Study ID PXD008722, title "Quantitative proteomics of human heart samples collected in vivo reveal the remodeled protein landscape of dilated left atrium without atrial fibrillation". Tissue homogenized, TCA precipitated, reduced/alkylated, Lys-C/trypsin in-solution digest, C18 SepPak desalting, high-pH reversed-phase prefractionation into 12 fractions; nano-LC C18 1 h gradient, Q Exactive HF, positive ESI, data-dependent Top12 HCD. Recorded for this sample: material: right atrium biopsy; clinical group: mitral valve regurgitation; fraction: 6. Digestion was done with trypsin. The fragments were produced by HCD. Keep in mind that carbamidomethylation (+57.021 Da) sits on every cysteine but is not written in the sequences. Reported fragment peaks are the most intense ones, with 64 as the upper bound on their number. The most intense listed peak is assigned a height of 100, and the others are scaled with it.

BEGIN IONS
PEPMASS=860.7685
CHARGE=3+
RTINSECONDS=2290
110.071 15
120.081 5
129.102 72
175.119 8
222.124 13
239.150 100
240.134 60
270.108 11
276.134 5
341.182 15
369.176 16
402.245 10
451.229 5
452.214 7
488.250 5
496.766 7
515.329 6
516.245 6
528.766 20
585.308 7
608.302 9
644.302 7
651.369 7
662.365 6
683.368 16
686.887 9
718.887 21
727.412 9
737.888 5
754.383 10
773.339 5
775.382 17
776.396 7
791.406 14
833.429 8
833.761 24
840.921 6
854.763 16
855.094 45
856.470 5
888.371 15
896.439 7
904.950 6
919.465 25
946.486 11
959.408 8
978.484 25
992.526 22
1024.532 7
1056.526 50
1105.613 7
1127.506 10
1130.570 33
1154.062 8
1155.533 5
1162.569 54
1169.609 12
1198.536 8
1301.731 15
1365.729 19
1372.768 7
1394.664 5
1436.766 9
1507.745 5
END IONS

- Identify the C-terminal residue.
  Arginine, i.e. R.

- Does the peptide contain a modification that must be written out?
  Yes, it is modified: oxidation on M18.

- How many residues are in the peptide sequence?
  It has 23 residues.

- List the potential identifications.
  1) QKPDGVFQEDAPVIHQEM[Oxidation]IGGLR (firm)

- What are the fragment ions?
  110.071 imm(H), 120.081 b2-18^2, 175.119 y1, 239.150 b2-18, 240.134 b2-17, 270.108 int PDG, 276.134 int FQ, 341.182 int KPD, 369.176 int PDGV, 402.245 y4, 451.229 b4-18, 452.214 b4-17, 496.766 y9-64^2, 515.329 y5, 516.245 int PDGVF, 528.766 y9^2, 585.308 y10^2, 608.302 b6-17, 644.302 int PDGVFQ, 651.369 y12-64^2, 662.365 y6, 683.368 y12^2, 686.887 y13-64^2, 718.887 y13^2, 727.412 y7-64, 754.383 b7-18, 775.382 y21^3, 776.396 y14^2, 791.406 y7, 840.921 y15^2, 854.763 precursor-18^3, 855.094 precursor-17^3, 896.439 y16-17^2, 904.950 y16^2, 919.465 y8, 946.486 y17-64^2, 978.484 y17^2, 992.526 y9-64, 1056.526 y9, 1105.613 y10-64, 1127.506 b10-17, 1130.570 y21-64^2, 1154.062 y21-17^2, 1162.569 y21^2, 1169.609 y10, 1198.536 b11-17, 1301.731 y12-64, 1365.729 y12, 1372.768 y13-64, 1394.664 b13-17, 1436.766 y13, 1507.745 b14-17